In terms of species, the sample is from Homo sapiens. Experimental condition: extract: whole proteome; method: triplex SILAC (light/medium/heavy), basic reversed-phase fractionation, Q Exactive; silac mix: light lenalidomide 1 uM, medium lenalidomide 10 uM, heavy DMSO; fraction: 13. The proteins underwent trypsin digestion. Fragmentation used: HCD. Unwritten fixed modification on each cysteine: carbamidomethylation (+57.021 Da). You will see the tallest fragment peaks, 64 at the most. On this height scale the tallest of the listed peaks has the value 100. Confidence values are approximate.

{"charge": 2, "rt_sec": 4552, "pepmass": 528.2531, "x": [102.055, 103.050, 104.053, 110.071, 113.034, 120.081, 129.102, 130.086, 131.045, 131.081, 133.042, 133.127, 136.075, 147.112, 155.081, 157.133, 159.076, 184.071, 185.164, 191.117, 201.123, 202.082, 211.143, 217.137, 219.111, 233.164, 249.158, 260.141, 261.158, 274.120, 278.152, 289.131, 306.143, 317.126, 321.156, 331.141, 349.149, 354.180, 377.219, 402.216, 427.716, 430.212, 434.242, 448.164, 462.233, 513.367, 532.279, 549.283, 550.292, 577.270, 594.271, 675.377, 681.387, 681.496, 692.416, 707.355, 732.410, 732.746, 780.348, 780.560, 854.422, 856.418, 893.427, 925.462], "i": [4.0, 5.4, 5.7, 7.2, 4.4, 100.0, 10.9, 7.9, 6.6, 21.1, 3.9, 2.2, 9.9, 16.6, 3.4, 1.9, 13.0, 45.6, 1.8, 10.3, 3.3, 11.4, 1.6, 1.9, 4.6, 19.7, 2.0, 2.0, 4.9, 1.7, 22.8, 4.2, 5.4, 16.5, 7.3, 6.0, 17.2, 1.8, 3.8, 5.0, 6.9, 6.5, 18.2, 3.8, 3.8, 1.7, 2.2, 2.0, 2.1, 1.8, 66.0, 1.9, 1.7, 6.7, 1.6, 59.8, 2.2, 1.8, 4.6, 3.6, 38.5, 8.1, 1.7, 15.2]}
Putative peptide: [Carbamyl]-SAFLCGVMK (99%)
Elemental formula: C45H74N12O13S2; Mass error: -2.2 ppm; Matched intensity: 80%; Backbone bonds with an ion: 8 of 8; Precursor neutral mass: 1054.492 Da; Order taken from the database: none
Peaks accounted for: {"imm(F)": 120.08, "y5": 594.27, "y6": 707.36, "b2-18": 184.07, "y7": 854.42, "y2": 278.15, "internal-FL-28": 233.16, "y4": 434.24, "b3": 349.15, "y1": 147.11, "internal-CGV": 317.13, "y8": 925.46, "b2": 202.08, "y1-18": 129.10, "internal-AF-28": 191.12, "y1-17": 130.09, "a3": 321.16, "y7^2+": 427.72, "b1": 131.05, "internal-LCGV": 430.21, "b3-18": 331.14, "imm(M)": 104.05, "a1": 103.05, "internal-FL": 261.16, "internal-AF": 219.11, "imm(C(cam))": 133.04, "b4": 462.23, "internal-CGVM": 448.16, "y3": 377.22, "y2-18": 260.14, "y6^2+": 354.18, "internal-LC": 274.12}